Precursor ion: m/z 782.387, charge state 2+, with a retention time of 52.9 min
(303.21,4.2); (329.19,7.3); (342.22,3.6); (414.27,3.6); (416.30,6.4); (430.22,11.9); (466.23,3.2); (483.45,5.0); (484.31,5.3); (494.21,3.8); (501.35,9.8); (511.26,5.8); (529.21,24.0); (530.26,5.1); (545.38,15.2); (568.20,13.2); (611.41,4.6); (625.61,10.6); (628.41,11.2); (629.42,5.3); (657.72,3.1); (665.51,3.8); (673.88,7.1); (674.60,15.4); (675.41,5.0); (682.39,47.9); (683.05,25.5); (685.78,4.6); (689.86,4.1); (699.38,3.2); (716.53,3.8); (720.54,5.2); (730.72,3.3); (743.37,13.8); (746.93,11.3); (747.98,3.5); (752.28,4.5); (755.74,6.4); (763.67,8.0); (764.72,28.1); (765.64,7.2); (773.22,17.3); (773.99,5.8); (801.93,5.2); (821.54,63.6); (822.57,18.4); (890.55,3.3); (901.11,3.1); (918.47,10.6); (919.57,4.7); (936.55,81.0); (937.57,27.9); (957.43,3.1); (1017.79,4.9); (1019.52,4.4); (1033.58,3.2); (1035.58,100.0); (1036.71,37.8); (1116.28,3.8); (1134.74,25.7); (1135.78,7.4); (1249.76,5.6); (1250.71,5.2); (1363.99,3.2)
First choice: AENDVVDFEELKR (99%)
Monoisotopic mass: 1562.7577 Da; Bond coverage: 11 of 12; Neutral mass: 1562.759 Da; Residues the ladder does not order: K12-R13
Fragment ions:
y2 303.21
y3 416.30
y4 545.38
y5 674.60
y6 821.54
y7 936.55
y8 1035.58
y9 1134.74
y9^2 568.20
y10 1249.76
y10^2 625.61
y11^2 682.39
y12^2 746.93
b4 430.22
b5 529.21
b6 628.41
b7 743.37
b8 890.55
b9 1019.52
y7-18 918.47
b5-18 511.26
b6-17 611.41
a5 501.35
precursor-18^2 773.22
b5 isotope 530.26
b6 isotope 629.42
y5 isotope 675.41
y6 isotope 822.57
y7 isotope 937.57
y8 isotope 1036.71
y9 isotope 1135.78
y10 isotope 1250.71

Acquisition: Biological source: Clostridioides difficile 050-P50-2011. The sample: material: cells (cytoplasmic proteome); genotype: wild type; treatment: high iron; dose: 15 µM iron; time: exponential growth phase; medium: Clostridium difficile minimal medium (CDMM). Enzyme: trypsin. Which instrument and fragmentation? LTQ Orbitrap Elite and CID. Fragment m/z values are accurate only to about 0.5.